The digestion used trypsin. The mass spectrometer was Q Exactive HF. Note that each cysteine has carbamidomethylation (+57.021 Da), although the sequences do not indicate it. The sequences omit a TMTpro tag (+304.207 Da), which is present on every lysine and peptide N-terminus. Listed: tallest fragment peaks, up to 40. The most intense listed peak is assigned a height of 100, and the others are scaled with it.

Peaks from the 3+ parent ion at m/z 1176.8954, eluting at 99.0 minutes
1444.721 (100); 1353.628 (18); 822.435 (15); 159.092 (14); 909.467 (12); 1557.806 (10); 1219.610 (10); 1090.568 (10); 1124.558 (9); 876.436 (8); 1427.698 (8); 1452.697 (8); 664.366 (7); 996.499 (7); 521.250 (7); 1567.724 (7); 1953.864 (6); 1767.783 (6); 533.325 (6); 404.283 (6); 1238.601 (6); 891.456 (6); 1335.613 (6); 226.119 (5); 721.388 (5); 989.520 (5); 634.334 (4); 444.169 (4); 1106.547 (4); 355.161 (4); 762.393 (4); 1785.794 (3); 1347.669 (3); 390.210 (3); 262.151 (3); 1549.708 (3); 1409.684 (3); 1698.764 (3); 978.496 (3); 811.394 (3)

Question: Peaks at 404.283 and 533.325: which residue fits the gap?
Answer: Gap 129.042: glutamate (E), residue mass 129.043.

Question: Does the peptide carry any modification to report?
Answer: No modifications to list.

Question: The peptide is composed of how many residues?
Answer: Residue count: 28.

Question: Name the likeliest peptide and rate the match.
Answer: VEMGTSSQNDVDMSWIPQETLNQIMQSR
Probability correct: 99%

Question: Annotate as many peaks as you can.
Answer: {"y2 +SR": 262.151, "y3 +Q": 390.210, "y4 +M": 521.250, "y5 +I": 634.334, "y6 +Q": 762.393, "y7 +N": 876.436, "y8 +L": 989.520, "y9 +T": 1090.568, "y10 +E": 1219.610, "y11 +Q": 1347.669, "y12 +P": 1444.721, "y13 +I": 1557.806, "b1 +V": 404.283, "b2 +E": 533.325, "b3 +M": 664.366, "b4 +G": 721.388, "b5 +T": 822.435, "b6 +S": 909.467, "b7 +S": 996.499, "b8 +Q": 1124.558, "b9 +N": 1238.601, "b10 +D": 1353.628, "b11 +V": 1452.697, "b12 +D": 1567.724, "b13 +M": 1698.764, "b14 +S": 1785.794, "y12-NH3": 1427.698, "b6-H2O": 891.456, "b7-H2O": 978.496, "b8-H2O": 1106.547, "b10-H2O": 1335.613, "b12-H2O": 1549.708, "b14-H2O": 1767.783, "b15-H2O": 1953.864, "int PQ": 226.119, "int PQE": 355.161, "int NDVD": 444.169, "imm(W)": 159.092}

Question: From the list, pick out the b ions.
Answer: b1, b2, b3, b4, b5, b6, b7, b8, b9, b10, b11, b12, b13 and b14.

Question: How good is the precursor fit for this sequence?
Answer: Using the theoretical m/z of 1176.8958, one obtains an error of -0.3 ppm.